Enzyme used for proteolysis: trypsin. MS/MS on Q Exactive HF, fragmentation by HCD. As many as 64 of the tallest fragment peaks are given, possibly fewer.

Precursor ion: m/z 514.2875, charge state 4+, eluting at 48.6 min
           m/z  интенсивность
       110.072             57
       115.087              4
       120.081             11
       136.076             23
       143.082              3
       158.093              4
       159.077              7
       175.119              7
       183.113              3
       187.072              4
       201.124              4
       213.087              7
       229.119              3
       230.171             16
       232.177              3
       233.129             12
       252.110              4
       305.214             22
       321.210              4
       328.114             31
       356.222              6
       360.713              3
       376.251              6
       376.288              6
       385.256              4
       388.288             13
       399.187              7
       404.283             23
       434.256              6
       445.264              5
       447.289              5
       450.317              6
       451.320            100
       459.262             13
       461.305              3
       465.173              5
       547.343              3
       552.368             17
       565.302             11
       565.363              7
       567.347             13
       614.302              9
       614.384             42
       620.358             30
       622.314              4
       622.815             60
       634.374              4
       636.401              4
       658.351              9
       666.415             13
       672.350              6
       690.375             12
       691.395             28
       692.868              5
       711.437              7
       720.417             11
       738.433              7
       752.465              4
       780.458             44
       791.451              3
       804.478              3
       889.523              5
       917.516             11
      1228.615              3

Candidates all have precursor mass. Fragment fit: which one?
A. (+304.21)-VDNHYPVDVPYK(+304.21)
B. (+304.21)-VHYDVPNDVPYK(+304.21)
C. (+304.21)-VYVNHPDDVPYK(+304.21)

Candidate C. Match counts for b and y ions: 8 for A, 8 for B and 13 for C.

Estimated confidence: 99%
Identified fragments: {"110.07": "imm H", "136.08": "imm Y", "213.09": "PD internal", "252.11": "NH internal", "305.21": "tag ion", "328.11": "PDD internal", "356.22": "y3(2+)", "376.29": "a1", "404.28": "b1", "451.32": "y1", "459.26": "b5(2+)", "465.17": "HPDD internal", "565.30": "b7(2+)", "567.35": "b2", "614.30": "b8-NH3(2+)", "614.38": "y2", "622.82": "b8(2+)", "666.42": "b3", "672.35": "b9(2+)", "711.44": "y3", "752.47": "a4", "780.46": "b4", "889.52": "a5", "917.52": "b5"}